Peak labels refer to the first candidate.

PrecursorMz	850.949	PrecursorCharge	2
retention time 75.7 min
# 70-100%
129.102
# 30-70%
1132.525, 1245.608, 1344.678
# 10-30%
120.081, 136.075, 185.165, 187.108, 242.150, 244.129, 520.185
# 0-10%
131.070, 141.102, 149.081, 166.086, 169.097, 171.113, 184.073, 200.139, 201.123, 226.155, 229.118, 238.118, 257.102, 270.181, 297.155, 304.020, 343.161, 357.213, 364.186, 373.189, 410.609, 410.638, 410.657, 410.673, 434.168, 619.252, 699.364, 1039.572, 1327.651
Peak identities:
1132.525 b10
1344.678 b12
1245.608 b11
120.081 F immonium
242.150 internal IGA
187.108 y2
244.129 b2
343.161 internal DLN
434.168 internal DGFN
357.213 b3
699.364 b6
270.181 internal VIG
1327.651 b12-NH3
169.097 y2-H2O
What it could be: {"KDLNLDGFNDIVIGAP": "highly likely, 90%"}
Modifications: none | Elemental formula: C76H121N19O25 | Calculated monoisotopic mass: 1699.8781 Da | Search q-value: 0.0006 | Protein match: Integrin alpha-1 (ITGA1, P56199) | Species: Homo sapiens | Precursor neutral mass: 1699.883 Da | Order not fixed by the main ion series: K1-D2, N4-D6, G7-D10, I13-G14, A15-P16

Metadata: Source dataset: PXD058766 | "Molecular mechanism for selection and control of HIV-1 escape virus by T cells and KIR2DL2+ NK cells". The study's record names Homo sapiens and Human immunodeficiency virus 1. Recorded for this sample: strain: CD4.221-C*12:02; material: B lymphoblastoid cells; treatment: HIV-1 NL4-3 PolV472A infection; genotype: virus Pol V472A mutant; time: 3 days post infection; extract: HLA class I peptides (W6/32 immunoprecipitation); fraction: even fraction pool. Sample preparation did not include digestion with a protease. The peptides were measured on Q Exactive HF.